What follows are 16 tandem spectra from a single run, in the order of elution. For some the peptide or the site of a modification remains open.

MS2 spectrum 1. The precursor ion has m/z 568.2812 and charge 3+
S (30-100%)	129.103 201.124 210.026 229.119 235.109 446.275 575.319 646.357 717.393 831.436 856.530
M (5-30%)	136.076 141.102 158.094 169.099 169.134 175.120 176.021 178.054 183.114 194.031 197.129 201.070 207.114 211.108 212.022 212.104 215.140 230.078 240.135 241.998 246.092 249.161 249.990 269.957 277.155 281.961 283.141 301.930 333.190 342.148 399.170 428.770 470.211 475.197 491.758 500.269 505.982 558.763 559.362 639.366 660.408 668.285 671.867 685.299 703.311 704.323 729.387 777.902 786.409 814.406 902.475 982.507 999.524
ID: EVMGATNPANAAEGTIR as its M+1 isotope, probability 0.99
Modified residues: none
Chemical formula: C69H116N22O26S
Order not fixed by the main ion series: E1-V2, M3-N7, G14-I16
Peaks accounted for:
m/z 141.102: internal-PA-CO
m/z 158.094: y1-NH3
m/z 169.099: internal-PA
m/z 175.120: y1
m/z 197.129: internal-TI-H2O
m/z 201.124: a2
m/z 211.108: b2-H2O
m/z 212.104: internal-NP
m/z 215.140: internal-TI
m/z 229.119: b2
m/z 283.141: internal-NPA
m/z 342.148: b3-H2O
m/z 399.170: b4-H2O
m/z 446.275: y4
m/z 470.211: b5-H2O
m/z 491.758: y10-NH3++
m/z 500.269: y10++
m/z 575.319: y5
m/z 646.357: y6
m/z 685.299: b7-H2O
m/z 703.311: b7
m/z 717.393: y7
m/z 814.406: y8-NH3
m/z 831.436: y8
m/z 902.475: y9
m/z 982.507: y10-NH3
m/z 999.524: y10

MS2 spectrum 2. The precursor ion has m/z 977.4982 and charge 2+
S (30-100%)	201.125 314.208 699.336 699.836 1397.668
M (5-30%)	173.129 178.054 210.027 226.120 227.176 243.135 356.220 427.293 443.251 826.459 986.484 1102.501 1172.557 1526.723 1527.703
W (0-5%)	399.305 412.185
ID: TVILEPQADC(+57.02)PAAQVANR as its M+1 isotope, probability 0.90
Modified residues: carbamidomethylation on C10
Chemical formula: C82H137N25O28S
Order not fixed by the main ion series: T1-V2, P6-Q7, A8-D9, P11-R18
Peaks accounted for:
m/z 173.129: a2
m/z 201.125: b2
m/z 226.120: internal-PQ
m/z 227.176: internal-IL
m/z 243.135: internal-LE
m/z 314.208: b3
m/z 356.220: internal-ILE
m/z 412.185: internal-PQAD
m/z 427.293: b4
m/z 699.336: y13++
m/z 699.836: y13++ 13C
m/z 826.459: y8
m/z 986.484: y9
m/z 1172.557: y11
m/z 1397.668: y13
m/z 1526.723: y14

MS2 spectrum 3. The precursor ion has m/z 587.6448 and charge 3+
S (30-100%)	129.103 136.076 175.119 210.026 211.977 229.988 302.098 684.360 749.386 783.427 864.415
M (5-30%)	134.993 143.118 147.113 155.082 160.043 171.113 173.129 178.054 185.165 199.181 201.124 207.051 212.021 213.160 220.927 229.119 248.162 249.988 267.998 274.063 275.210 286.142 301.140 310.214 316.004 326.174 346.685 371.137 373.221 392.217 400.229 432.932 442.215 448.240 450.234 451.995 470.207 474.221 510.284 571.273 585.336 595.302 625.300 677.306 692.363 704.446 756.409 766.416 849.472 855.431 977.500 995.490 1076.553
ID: TKDEPLVIDGPFAETK as its M+1 isotope, probability 0.99
Modified residues: none
Chemical formula: C79H126N18O27
Order not fixed by the main ion series: T1-E4, A13-E14
Peaks accounted for:
m/z 129.103: y1-H2O
m/z 147.113: y1
m/z 248.162: y2
m/z 286.142: b5++
m/z 310.214: internal-PLV
m/z 346.685: y6++
m/z 392.217: b7++
m/z 448.240: y4
m/z 474.221: b4
m/z 571.273: b5
m/z 595.302: y5
m/z 684.360: b6
m/z 692.363: y6
m/z 749.386: y7
m/z 783.427: b7
m/z 864.415: y8
m/z 977.500: y9
m/z 1076.553: y10

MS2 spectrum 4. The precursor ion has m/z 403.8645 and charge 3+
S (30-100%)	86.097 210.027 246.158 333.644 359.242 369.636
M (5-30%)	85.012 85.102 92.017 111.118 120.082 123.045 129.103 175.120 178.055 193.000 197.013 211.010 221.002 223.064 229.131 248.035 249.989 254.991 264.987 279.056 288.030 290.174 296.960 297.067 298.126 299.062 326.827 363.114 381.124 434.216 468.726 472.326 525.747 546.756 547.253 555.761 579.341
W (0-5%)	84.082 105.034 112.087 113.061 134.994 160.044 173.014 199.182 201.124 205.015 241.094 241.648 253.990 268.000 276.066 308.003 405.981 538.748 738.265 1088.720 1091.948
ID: VNELEDLIAR plus a calcium ion in place of two protons (+37.947 Da), site not determined, probability 0.90
Peaks accounted for:
m/z 86.097: immonium L/I
m/z 112.087: immonium R-NH3
m/z 175.120: y1
m/z 229.131: y2-NH3
m/z 246.158: y2
m/z 359.242: y3
m/z 434.216: y7++
m/z 472.326: y4
m/z 546.756: y9-H2O++
m/z 547.253: y9-NH3++
m/z 555.761: y9++
m/z 738.265: b6

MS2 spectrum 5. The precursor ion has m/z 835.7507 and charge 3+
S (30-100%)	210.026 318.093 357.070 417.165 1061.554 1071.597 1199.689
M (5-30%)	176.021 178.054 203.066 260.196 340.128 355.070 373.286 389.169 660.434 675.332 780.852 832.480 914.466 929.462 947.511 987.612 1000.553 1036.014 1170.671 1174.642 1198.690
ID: SDDVIVKDSN(+0.98)GAQLNDGDSVTLIK as its M+1 isotope, probability 0.85
Modified residues: deamidation on N10
Chemical formula: C104H174N28O43
Order not fixed by the main ion series: S1-D2, I5-Q13, G17-D18, S19-T21, I23-K24
Peaks accounted for:
m/z 203.066: b2
m/z 260.196: y2
m/z 318.093: b3
m/z 373.286: y3
m/z 389.169: a4
m/z 417.165: b4
m/z 660.434: y6
m/z 832.480: y8
m/z 929.462: y18-H2O++
m/z 947.511: y9
m/z 1061.554: y10
m/z 1174.642: y11

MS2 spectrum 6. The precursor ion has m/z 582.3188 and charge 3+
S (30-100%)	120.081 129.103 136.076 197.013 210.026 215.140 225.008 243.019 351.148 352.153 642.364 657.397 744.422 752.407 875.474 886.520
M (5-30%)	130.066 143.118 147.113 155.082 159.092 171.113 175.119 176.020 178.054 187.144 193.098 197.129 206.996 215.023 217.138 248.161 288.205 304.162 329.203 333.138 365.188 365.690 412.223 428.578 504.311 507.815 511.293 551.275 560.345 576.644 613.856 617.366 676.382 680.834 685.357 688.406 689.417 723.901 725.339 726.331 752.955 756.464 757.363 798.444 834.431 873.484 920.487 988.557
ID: IGRDEWIGQAATLAGGK as its M+2 isotope, probability 0.55
Peaks accounted for:
m/z 129.103: y1-H2O
m/z 143.118: a2
m/z 147.113: y1
m/z 159.092: immonium W
m/z 171.113: b2
m/z 617.366: y7
m/z 688.406: y8
m/z 757.363: b6
m/z 798.444: y9-H2O
m/z 873.484: y10

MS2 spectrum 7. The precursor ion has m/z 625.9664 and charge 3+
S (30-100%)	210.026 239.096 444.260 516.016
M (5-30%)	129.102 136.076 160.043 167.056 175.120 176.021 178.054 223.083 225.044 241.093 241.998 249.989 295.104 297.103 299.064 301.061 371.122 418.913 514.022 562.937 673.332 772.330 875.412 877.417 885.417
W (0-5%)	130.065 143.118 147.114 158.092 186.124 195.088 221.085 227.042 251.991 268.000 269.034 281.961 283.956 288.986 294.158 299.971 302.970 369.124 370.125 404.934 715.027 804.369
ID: GHVDSFEIIAMNDPTAR as its M+3 isotope, probability 0.90
Modified residues: none
Chemical formula: C80H125N23O27S
Order not fixed by the main ion series: G1-H2, D4-E7, N12-D13, P14-A16
Peaks accounted for:
m/z 158.092: y1-NH3
m/z 175.120: y1
m/z 195.088: b2
m/z 294.158: b3
m/z 444.260: y4
m/z 673.332: y6
m/z 772.330: b7
m/z 804.369: y7
m/z 875.412: y8
m/z 885.417: b8

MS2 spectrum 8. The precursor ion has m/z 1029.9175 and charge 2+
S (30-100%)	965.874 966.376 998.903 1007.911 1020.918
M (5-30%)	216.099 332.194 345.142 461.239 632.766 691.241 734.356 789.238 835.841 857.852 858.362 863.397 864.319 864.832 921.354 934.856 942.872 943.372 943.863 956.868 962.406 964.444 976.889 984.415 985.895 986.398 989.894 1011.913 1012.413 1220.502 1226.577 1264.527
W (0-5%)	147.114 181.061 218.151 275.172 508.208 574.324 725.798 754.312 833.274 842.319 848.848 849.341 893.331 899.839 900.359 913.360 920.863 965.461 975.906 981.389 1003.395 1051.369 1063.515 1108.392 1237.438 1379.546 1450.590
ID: SQEYTADYVTEC(+57.02)LEGGAK + a calcium ion in place of two protons (+37.947 Da) (site open), probability 0.90
Peaks accounted for:
m/z 147.114: y1
m/z 216.099: b2
m/z 218.151: y2
m/z 275.172: y3
m/z 332.194: y4
m/z 345.142: b3
m/z 461.239: y5
m/z 508.208: b4
m/z 574.324: y6
m/z 725.798: y13++
m/z 734.356: y7
m/z 833.274: b7
m/z 848.848: y15-H2O++
m/z 849.341: y15-NH3++
m/z 857.852: y15++
m/z 863.397: y8
m/z 964.444: y9
m/z 986.398: y17++
m/z 1020.918: precursor-H2O++
m/z 1063.515: y10
m/z 1226.577: y11
m/z 1379.546: y12
m/z 1450.590: y13

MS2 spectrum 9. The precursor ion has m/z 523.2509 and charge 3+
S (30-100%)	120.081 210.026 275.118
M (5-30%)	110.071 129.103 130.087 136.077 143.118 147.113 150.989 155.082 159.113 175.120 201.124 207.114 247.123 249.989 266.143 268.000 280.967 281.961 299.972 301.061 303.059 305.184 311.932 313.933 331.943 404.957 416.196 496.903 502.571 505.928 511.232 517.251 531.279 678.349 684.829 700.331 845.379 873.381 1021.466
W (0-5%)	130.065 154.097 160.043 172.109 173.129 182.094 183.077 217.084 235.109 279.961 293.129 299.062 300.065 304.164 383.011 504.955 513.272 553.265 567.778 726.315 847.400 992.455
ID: QASFISSFFPEGTK plus a sodium ion in place of a proton (+21.982 Da), site not determined, probability 0.90
Peaks accounted for:
m/z 120.081: immonium F
m/z 129.103: y1-H2O
m/z 130.087: y1-NH3
m/z 147.113: y1
m/z 172.109: a2
m/z 182.094: b2-H2O
m/z 183.077: b2-NH3
m/z 305.184: y3
m/z 416.196: b4-H2O
m/z 511.232: y9++
m/z 517.251: precursor-H2O+++
m/z 553.265: y5
m/z 567.778: y10++
m/z 684.829: y12++
m/z 700.331: y6
m/z 847.400: y7
m/z 1021.466: y9

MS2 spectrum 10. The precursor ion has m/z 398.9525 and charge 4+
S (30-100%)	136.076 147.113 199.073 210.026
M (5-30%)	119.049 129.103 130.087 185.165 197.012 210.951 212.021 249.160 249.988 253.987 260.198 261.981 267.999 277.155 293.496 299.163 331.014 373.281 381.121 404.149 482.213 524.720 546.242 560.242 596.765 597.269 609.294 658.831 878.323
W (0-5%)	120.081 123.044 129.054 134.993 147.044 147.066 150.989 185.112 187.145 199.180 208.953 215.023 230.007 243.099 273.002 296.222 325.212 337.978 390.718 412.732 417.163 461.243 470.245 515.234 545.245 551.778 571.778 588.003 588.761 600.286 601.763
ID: YLVDYDAIGATLIK with a calcium ion in place of two protons (+37.947 Da); the site is not settled, probability 0.90
Peaks accounted for:
m/z 129.103: y1-H2O
m/z 130.087: y1-NH3
m/z 136.076: immonium Y
m/z 147.113: y1
m/z 187.145: y3++
m/z 249.160: a2
m/z 260.198: y2
m/z 277.155: b2
m/z 373.281: y3
m/z 461.243: y9-H2O++
m/z 470.245: y9++
m/z 551.778: y10++
m/z 600.286: y11-H2O++
m/z 609.294: y11++
m/z 658.831: y12++
m/z 878.323: b7

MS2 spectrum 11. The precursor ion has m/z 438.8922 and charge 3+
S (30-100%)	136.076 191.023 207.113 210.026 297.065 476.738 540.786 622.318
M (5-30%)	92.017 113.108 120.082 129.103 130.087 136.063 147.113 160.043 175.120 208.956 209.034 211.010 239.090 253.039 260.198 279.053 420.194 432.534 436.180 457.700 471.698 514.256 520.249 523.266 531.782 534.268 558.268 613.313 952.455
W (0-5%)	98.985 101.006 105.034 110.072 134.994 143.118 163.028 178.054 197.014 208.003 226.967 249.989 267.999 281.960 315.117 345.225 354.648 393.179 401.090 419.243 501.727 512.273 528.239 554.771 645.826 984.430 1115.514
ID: AYGLGEALELLK plus a calcium ion in place of two protons (+37.947 Da), site not determined, probability 0.20; AYGLGEAIELLK with a calcium ion in place of two protons (+37.947 Da) (unlocalised), probability 0.20
Peaks accounted for, taking the likeliest candidate:
m/z 129.103: y1-H2O
m/z 130.087: y1-NH3
m/z 136.076: immonium Y
m/z 147.113: y1
m/z 207.113: a2
m/z 260.198: y2
m/z 512.273: y9++
m/z 531.782: y10-H2O++
m/z 540.786: y10++
m/z 613.313: y11-H2O++
m/z 622.318: y11++

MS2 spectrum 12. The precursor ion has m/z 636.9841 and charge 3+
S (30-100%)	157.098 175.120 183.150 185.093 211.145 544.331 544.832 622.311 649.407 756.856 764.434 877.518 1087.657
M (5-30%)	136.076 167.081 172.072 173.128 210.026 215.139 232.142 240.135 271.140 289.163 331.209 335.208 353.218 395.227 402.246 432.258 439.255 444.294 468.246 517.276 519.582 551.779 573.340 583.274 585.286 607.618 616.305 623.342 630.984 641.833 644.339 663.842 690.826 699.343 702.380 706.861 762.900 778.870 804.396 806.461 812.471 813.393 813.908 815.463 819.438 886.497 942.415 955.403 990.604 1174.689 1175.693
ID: LGQAMQ(+0.98)TYEALEELVGR, probability 0.55; LGQ(+0.98)AMQTYEALEELVGR, probability 0.35
Peaks accounted for, taking the likeliest candidate:
m/z 136.076: immonium Y
m/z 175.120: y1
m/z 232.142: y2
m/z 331.209: y3
m/z 444.294: y4
m/z 573.340: y5
m/z 630.984: precursor-H2O+++
m/z 702.380: y6
m/z 815.463: y7
m/z 886.497: y8

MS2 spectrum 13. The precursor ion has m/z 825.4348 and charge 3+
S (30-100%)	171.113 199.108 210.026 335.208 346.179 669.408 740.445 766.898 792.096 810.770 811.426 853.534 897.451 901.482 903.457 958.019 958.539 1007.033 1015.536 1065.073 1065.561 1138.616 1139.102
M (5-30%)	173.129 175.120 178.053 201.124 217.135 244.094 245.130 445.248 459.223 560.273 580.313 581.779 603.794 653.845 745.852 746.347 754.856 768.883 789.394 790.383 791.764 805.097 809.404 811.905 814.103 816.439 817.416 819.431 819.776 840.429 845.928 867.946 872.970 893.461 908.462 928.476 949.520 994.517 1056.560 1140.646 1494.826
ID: TPFVDLGLVPEAGSSLLAPQVLGR, carrying a calcium ion in place of two protons (+37.947 Da) at an undetermined site, probability 0.90
Peaks accounted for:
m/z 171.113: a2
m/z 173.129: internal-SL-CO
m/z 175.120: y1
m/z 199.108: b2
m/z 201.124: internal-SL
m/z 217.135: internal-PF-CO
m/z 245.130: internal-PF
m/z 335.208: y6++
m/z 346.179: b3
m/z 445.248: b4
m/z 459.223: internal-PFVD
m/z 560.273: b5
m/z 669.408: y6
m/z 740.445: y7
m/z 766.898: y15++
m/z 816.439: y16++
m/z 819.431: precursor-H2O+++
m/z 819.776: precursor-NH3+++
m/z 853.534: y8
m/z 872.970: y17++
m/z 901.482: y18++
m/z 949.520: y19-NH3++
m/z 958.019: y19++
m/z 1007.033: y20-NH3++
m/z 1015.536: y20++
m/z 1056.560: y21-NH3++
m/z 1065.073: y21++
m/z 1138.616: y22++

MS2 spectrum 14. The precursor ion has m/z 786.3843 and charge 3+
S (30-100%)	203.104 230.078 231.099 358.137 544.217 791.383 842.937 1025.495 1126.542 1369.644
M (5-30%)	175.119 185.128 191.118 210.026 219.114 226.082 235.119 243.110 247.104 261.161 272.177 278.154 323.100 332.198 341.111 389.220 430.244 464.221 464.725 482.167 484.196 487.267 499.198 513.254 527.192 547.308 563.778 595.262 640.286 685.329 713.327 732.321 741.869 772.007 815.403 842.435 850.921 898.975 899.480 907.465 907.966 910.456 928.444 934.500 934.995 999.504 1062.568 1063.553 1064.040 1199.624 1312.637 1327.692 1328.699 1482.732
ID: TEEEALDAAVQHYLALDGPWK as its M+1 isotope, probability 0.80
Peaks accounted for:
m/z 203.104: a2
m/z 231.099: b2
m/z 430.244: y3
m/z 487.267: y4
m/z 842.435: y15++
m/z 842.937: y15++ 13C
m/z 898.975: y16++
m/z 899.480: y16++ 13C
m/z 934.500: y17++
m/z 934.995: y17++ 13C
m/z 1062.568: y9
m/z 1199.624: y10
m/z 1327.692: y11
m/z 1328.699: y11 13C

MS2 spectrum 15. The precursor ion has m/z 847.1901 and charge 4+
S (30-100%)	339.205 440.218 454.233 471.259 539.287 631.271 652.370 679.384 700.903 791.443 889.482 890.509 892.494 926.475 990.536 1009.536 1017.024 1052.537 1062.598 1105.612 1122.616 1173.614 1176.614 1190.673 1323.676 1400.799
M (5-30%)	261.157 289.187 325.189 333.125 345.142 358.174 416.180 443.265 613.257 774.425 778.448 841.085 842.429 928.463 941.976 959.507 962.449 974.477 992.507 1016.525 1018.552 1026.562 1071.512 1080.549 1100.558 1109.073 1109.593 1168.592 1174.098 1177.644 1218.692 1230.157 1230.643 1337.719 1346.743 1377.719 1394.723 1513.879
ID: SAADASQPVVIEIADDDVNKQLSQVQNFIAAK as its M+1 isotope, probability 0.99
Modified residues: none
Chemical formula: C146H238N40O52
Order not fixed by the main ion series: S1-D4, S6-Q7, P8-V10, D16-K20, Q26-I29, A30-K32
Peaks accounted for:
m/z 289.187: y3
m/z 325.189: internal-QPV
m/z 345.142: b4
m/z 416.180: b5
m/z 613.257: b7-H2O
m/z 631.271: b7
m/z 774.425: y7-NH3
m/z 791.443: y7
m/z 842.429: precursor-H2O++++
m/z 890.509: y8
m/z 926.475: b10
m/z 959.507: y17++
m/z 990.536: y27+++
m/z 1017.024: y18++
m/z 1018.552: y9
m/z 1052.537: y19++
m/z 1100.558: y20-NH3++
m/z 1105.612: y10
m/z 1109.073: y20++
m/z 1168.592: b12
m/z 1173.614: y21++
m/z 1218.692: y11
m/z 1230.157: y22++
m/z 1346.743: y12
m/z 1377.719: y25++

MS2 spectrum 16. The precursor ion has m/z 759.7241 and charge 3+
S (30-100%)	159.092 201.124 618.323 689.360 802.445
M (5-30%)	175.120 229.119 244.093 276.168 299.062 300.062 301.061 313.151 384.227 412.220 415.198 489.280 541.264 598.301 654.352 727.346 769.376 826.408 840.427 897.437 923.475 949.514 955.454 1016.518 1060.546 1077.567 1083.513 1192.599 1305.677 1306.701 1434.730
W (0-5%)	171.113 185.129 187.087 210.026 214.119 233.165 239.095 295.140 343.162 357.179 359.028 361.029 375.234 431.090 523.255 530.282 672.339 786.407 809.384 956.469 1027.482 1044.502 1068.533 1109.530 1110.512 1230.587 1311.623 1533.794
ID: DIWPTNVEIEQFIAENVTR as its M+3 isotope, probability 0.99
Modified residues: none
Chemical formula: C102H156N26O33
Order not fixed by the main ion series: D1-I2, P4-N6
Peaks accounted for:
m/z 159.092: immonium W
m/z 175.120: y1
m/z 185.129: internal-IA
m/z 201.124: a2
m/z 214.119: internal-NV
m/z 229.119: b2
m/z 244.093: internal-EN
m/z 276.168: y2
m/z 295.140: internal-PTN-H2O
m/z 313.151: internal-PTN
m/z 343.162: internal-NVE
m/z 375.234: y3
m/z 412.220: internal-PTNV
m/z 415.198: b3
m/z 489.280: y4
m/z 530.282: y9-H2O++
m/z 541.264: internal-PTNVE
m/z 618.323: y5
m/z 654.352: internal-PTNVEI
m/z 672.339: y6-NH3
m/z 689.360: y6
m/z 727.346: b6
m/z 802.445: y7
m/z 809.384: b7-NH3
m/z 826.408: b7
m/z 949.514: y8
m/z 955.454: b8
m/z 1060.546: y9-NH3
m/z 1068.533: b9
m/z 1077.567: y9

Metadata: Protein digestion was performed with trypsin. Mass spectrometer: Q Exactive.